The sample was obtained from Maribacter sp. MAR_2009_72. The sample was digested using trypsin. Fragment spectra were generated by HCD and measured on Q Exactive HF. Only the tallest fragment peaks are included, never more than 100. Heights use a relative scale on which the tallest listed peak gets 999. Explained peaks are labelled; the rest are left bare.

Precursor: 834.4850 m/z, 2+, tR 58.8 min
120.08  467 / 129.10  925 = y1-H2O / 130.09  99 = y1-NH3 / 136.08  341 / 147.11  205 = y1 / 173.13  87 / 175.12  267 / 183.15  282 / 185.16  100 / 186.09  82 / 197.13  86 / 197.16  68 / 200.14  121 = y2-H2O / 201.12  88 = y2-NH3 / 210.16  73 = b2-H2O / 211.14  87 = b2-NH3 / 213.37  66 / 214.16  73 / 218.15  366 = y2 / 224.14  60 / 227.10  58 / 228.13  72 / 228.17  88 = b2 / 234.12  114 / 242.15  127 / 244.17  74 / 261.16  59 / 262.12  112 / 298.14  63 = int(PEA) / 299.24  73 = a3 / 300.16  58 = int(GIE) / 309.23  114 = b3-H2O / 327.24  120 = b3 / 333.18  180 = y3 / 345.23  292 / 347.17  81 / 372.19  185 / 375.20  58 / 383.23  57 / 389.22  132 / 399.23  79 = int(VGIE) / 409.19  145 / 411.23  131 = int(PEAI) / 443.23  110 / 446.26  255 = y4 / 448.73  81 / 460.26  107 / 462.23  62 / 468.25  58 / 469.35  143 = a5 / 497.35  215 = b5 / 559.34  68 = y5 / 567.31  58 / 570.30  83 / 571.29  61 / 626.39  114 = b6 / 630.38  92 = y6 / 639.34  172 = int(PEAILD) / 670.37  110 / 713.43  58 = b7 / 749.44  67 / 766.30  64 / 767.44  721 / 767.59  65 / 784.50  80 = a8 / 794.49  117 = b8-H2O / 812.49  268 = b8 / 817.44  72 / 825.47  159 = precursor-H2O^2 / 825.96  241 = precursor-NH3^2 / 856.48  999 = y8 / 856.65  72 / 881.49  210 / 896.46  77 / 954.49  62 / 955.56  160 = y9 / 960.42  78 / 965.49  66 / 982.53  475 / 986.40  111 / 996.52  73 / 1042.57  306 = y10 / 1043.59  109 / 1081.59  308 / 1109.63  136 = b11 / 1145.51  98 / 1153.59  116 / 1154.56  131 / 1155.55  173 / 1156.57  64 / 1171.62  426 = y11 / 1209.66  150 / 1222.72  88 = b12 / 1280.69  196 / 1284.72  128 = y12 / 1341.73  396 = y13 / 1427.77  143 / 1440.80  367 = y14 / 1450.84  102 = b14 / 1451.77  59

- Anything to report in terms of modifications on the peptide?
  None to report.

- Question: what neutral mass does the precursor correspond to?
  Subtract 1.00728 from the m/z and multiply the result by 2: 1666.955 Da.

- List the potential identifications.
  KVVGIESVPEAILDAK, 0.99
Probable second peptide in the scan: QLFAQVTNPPLDGIR (2+, m/z 834.96): y1 175.12, b2 242.15, y3 345.23, b3 389.22, b4 460.26, y7 767.44, y8 881.49, y9 982.53, b11 1209.66, y13 1427.77